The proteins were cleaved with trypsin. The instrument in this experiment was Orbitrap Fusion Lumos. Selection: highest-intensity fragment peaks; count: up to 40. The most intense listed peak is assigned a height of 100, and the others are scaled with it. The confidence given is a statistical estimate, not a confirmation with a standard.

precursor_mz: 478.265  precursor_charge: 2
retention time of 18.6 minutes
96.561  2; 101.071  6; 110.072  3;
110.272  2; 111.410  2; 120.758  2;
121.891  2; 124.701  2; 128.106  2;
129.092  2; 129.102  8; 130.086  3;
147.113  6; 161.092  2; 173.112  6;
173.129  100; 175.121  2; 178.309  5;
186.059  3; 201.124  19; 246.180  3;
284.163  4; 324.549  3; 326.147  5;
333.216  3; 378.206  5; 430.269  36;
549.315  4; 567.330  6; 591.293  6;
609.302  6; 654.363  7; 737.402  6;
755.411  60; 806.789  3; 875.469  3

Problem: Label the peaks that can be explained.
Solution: {"147.113": "y(1)", "246.180": "y(2)", "333.216": "y(3)", "430.269": "y(4)", "567.330": "y(5)", "284.163": "y(5)^2", "654.363": "y(6)", "755.411": "y(7)", "378.206": "y(7)^2", "201.124": "b(2)", "129.102": "y(1)-H2O", "130.086": "y(1)-NH3", "549.315": "y(5)-H2O", "737.402": "y(7)-H2O", "173.129": "a(2)", "326.147": "internal-TSH", "110.072": "imm. H"}

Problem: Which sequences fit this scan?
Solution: TVTSHPSVK - confident